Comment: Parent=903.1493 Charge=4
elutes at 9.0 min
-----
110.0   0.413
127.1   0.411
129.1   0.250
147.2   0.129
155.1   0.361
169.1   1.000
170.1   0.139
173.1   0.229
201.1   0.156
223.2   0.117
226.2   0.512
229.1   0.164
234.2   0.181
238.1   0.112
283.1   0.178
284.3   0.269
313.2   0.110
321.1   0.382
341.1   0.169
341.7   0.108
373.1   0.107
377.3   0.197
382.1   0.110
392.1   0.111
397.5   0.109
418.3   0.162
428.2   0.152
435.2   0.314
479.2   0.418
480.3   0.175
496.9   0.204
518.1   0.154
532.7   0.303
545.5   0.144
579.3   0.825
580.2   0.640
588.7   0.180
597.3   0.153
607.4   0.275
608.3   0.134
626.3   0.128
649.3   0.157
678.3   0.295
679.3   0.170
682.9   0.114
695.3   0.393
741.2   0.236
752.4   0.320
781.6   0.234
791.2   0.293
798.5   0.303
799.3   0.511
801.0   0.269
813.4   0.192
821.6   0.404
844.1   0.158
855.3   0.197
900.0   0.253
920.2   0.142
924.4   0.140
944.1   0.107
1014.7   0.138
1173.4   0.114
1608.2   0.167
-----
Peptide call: DLLHSEGSENEGPVSSSSSDC(+57.02)RETEELVGSNSSK, 99%
Formula: C142H229N43O65S
Intensity explained: 34%
Bond coverage: 13 of 33
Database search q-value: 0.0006
Measured neutral mass: 3608.568 Da
Stretches of unproven order: D1-L2, L3-H4, S5-E6, E9-G12, P13-D20, C21-L27, G29-S30
Fragment ions:
-----
110.0   0.413 = H immonium
127.1   0.411 = none
129.1   0.250 = y1-H2O
147.2   0.129 = y1
155.1   0.361 = none
169.1   1.000 = none
170.1   0.139 = none
173.1   0.229 = none
201.1   0.156 = a2
223.2   0.117 = none
226.2   0.512 = none
229.1   0.164 = b2
234.2   0.181 = y2
238.1   0.112 = none
283.1   0.178 = none
284.3   0.269 = none
313.2   0.110 = none
321.1   0.382 = y3
341.1   0.169 = none
341.7   0.108 = none
373.1   0.107 = none
377.3   0.197 = none
382.1   0.110 = none
392.1   0.111 = none
397.5   0.109 = none
418.3   0.162 = none
428.2   0.152 = none
435.2   0.314 = y4
479.2   0.418 = b4
480.3   0.175 = b4+i
496.9   0.204 = none
518.1   0.154 = none
532.7   0.303 = none
545.5   0.144 = none
579.3   0.825 = y6
580.2   0.640 = none
588.7   0.180 = none
597.3   0.153 = none
607.4   0.275 = none
608.3   0.134 = none
626.3   0.128 = none
649.3   0.157 = none
678.3   0.295 = y7
679.3   0.170 = y7+i
682.9   0.114 = none
695.3   0.393 = b6
741.2   0.236 = none
752.4   0.320 = b7
781.6   0.234 = y22^3
791.2   0.293 = none
798.5   0.303 = y14^2
799.3   0.511 = none
801.0   0.269 = none
813.4   0.192 = none
821.6   0.404 = none
844.1   0.158 = none
855.3   0.197 = none
900.0   0.253 = none
920.2   0.142 = none
924.4   0.140 = y26^3
944.1   0.107 = none
1014.7   0.138 = none
1173.4   0.114 = none
1608.2   0.167 = none
-----

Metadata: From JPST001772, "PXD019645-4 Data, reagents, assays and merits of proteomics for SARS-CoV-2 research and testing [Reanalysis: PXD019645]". Cleaved with trypsin. Measurements were performed with Orbitrap Fusion Lumos as the instrument. MS2 resolution: low (0.5 m/z tolerance).